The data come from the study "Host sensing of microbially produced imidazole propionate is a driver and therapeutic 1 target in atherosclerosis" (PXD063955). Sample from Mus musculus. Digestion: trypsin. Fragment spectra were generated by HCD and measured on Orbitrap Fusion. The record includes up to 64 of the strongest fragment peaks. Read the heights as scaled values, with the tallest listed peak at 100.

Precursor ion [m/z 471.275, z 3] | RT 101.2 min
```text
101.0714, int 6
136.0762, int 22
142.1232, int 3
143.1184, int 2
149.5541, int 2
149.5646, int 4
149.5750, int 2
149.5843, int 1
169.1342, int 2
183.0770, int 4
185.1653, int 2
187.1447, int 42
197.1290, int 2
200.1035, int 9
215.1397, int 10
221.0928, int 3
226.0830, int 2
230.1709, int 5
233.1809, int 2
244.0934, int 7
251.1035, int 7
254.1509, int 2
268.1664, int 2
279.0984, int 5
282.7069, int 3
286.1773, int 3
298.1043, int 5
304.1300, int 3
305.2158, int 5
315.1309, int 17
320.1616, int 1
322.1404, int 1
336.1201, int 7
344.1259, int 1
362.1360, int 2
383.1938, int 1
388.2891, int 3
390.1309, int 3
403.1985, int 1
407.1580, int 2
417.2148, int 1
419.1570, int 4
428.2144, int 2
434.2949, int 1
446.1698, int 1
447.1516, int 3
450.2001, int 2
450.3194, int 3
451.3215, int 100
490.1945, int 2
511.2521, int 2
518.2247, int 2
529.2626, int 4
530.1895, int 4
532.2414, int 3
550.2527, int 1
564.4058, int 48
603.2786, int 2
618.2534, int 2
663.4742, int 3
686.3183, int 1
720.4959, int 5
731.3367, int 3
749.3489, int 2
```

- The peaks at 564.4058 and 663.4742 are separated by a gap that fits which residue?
  The gap amounts to 99.0684; the matching residue is valine (V) at residue mass 99.0684.

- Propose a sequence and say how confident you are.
  * TIAQDYGVLK[TMTpro] (confidence 99%)

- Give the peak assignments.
  y1 = 451.3215 | y2 = 564.4058 | a2 = 187.1447 | imm. Y = 136.0762 | int AQD = 315.1309 | b2 = 215.1397 | int AQ = 200.1035 | int DY-CO = 251.1035 | int DYG = 336.1201 | int QD = 244.0934 | imm. Q = 101.0714 | int DY = 279.0984 | tag ion = 305.2158 | y4 = 720.4959 | b5 = 529.2626 | int YG = 221.0928 | b3 = 286.1773 | y2(2+) = 282.7069 | b7-H2O = 731.3367 | y3 = 663.4742 | b3-H2O = 268.1664 | int QDY = 407.1580 | b7 = 749.3489 | b2-H2O = 197.1290 | int IAQD = 428.2144 | b5-H2O = 511.2521 | int YGV = 320.1616 | y1-NH3 = 434.2949

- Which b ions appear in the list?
  b2, b3, b5 and b7.

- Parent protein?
  Peroxiredoxin-1 (Prdx1, P35700), residues 111 to 120.

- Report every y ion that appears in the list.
  y1, y2, y3 and y4.